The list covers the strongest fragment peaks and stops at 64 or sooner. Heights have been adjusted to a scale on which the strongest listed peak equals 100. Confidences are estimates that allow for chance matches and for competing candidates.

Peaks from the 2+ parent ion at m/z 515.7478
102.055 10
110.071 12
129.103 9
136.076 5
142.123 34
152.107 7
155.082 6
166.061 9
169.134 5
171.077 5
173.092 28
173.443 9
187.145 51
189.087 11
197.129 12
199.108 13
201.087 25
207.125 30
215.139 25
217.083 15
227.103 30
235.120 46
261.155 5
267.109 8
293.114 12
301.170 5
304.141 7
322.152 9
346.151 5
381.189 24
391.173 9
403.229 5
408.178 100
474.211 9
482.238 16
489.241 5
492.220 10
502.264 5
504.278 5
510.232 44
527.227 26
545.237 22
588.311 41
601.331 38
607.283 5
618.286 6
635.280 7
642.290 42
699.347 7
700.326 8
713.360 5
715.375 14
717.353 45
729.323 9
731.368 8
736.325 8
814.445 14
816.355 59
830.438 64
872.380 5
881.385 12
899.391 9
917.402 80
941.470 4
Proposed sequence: ITSSPHPEY (99%)
Modifications: none; Precursor error: +4.2 ppm; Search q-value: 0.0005; Neutral mass: 1029.481 Da; Order taken from the database: P7-Y9
What each peak is: 102.055: imm E; 110.071: imm H; 136.076: imm Y; 187.145: a2; 197.129: b2-H2O; 215.139: b2; 293.114: y2-H2O; 304.141: internal-SPH-H2O; 322.152: internal-SPH; 408.178: y3; 527.227: y4-H2O; 545.237: y4; 642.290: y5; 729.323: y6; 816.355: y7; 899.391: y8-H2O; 917.402: y8

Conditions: Source species: Homo sapiens. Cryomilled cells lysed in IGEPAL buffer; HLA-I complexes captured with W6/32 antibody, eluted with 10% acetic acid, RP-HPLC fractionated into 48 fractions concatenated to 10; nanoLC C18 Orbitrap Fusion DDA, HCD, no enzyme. The samples were not digested with a protease. The peptides were measured on Orbitrap Fusion.